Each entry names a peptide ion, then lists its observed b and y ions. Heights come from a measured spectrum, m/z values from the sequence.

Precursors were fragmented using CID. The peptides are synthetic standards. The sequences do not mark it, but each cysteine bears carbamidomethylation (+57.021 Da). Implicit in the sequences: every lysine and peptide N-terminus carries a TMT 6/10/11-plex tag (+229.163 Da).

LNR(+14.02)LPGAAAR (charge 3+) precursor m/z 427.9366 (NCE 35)
peak 123.582 / 2 [y2^2]
peak 175.119 / 5 [y1]
peak 223.130 / 3 [y5^2]
peak 271.656 / 15 [y6^2]
peak 314.211 / 40 [b3^2]
peak 317.193 / 2 [y3]
peak 328.198 / 1 [y7^2]
peak 343.254 / 7 [b1]
peak 370.753 / 6 [b4^2]
peak 388.230 / 3 [y4]
peak 413.256 / 100 [y8^2]
peak 419.279 / 2 [b5^2]
peak 445.252 / 9 [y5]
peak 447.790 / 3 [b6^2]
peak 457.297 / 5 [b2]
peak 470.278 / 5 [y9^2]
peak 483.308 / 3 [b7^2]
peak 518.827 / 18 [b8^2]
peak 542.305 / 47 [y6]
peak 554.345 / 13 [b9^2]
peak 655.389 / 6 [y7]
peak 740.498 / 1 [b4]

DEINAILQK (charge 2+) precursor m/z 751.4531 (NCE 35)
peak 345.197 / 34 [b1]
peak 376.276 / 65 [y1]
peak 458.295 / 4 [y6^2]
peak 474.240 / 52 [b2]
peak 504.334 / 39 [y2]
peak 579.358 / 24 [y8^2]
peak 587.324 / 30 [b3]
peak 617.418 / 74 [y3]
peak 701.367 / 100 [b4]
peak 730.502 / 60 [y4]
peak 772.404 / 59 [b5]
peak 801.540 / 49 [y5]
peak 885.488 / 80 [b6]
peak 915.582 / 63 [y6]
peak 998.572 / 50 [b7]
peak 1028.667 / 46 [y7]
peak 1126.631 / 35 [b8]
peak 1157.709 / 26 [y8]

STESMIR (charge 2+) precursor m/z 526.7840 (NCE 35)
peak 175.119 / 17 [y1]
peak 288.203 / 3 [y2]
peak 317.202 / 6 [b1]
peak 318.163 / 2 [y5^2]
peak 368.687 / 2 [y6^2]
peak 418.250 / 6 [b2]
peak 419.243 / 5 [y3]
peak 506.276 / 100 [y4]
peak 547.292 / 29 [b3]
peak 634.325 / 23 [b4]
peak 635.318 / 9 [y5]
peak 736.366 / 9 [y6]
peak 765.365 / 54 [b5]
peak 878.449 / 32 [b6]

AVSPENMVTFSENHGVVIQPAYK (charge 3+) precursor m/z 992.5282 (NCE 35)
peak 301.207 / 4 [b1]
peak 376.276 / 17 [y1]
peak 400.276 / 6 [b2]
peak 487.308 / 14 [b3]
peak 539.339 / 9 [y2]
peak 573.858 / 2 [y8^2]
peak 584.361 / 1 [b4]
peak 610.376 / 7 [y3]
peak 670.898 / 8 [y10^2]
peak 707.429 / 100 [y4]
peak 713.403 / 5 [b5]
peak 727.919 / 5 [y11^2]
peak 792.441 / 2 [y12^2]
peak 827.446 / 14 [b6]
peak 835.488 / 26 [y5]
peak 886.927 / 31 [b14^2]
peak 909.491 / 13 [y14^2]
peak 915.438 / 50 [b15^2]
peak 948.572 / 54 [y6]
peak 958.487 / 20 [b7]
peak 960.015 / 20 [y15^2]
peak 964.972 / 91 [b16^2]
peak 1014.507 / 55 [b17^2]
peak 1047.640 / 44 [y7]
peak 1057.555 / 19 [b8]
peak 1071.049 / 19 [b18^2]
peak 1075.069 / 3 [y17^2]
peak 1132.091 / 2 [y18^2]
peak 1135.078 / 60 [b19^2]
peak 1146.708 / 12 [y8]
peak 1158.603 / 8 [b9]
peak 1183.604 / 4 [b20^2]
peak 1196.612 / 2 [y19^2]
peak 1203.730 / 35 [y9]
peak 1245.138 / 3 [y20^2]
peak 1288.654 / 7 [y21^2]
peak 1305.671 / 5 [b10]
peak 1338.189 / 2 [y22^2]
peak 1340.789 / 6 [y10]
peak 1392.703 / 6 [b11]
peak 1454.832 / 2 [y11]
peak 1521.746 / 5 [b12]
peak 1635.789 / 8 [b13]

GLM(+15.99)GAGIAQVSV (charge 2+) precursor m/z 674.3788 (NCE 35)
peak 304.187 / 7 [y3]
peak 432.245 / 7 [y4]
peak 503.282 / 13 [y5]
peak 547.311 / 7 [b3]
peak 616.366 / 100 [y6]
peak 732.391 / 7 [b6]
peak 801.446 / 3 [y9]
peak 845.475 / 33 [b7]
peak 916.512 / 20 [b8]
peak 1044.571 / 23 [b9]
peak 1143.639 / 7 [b10]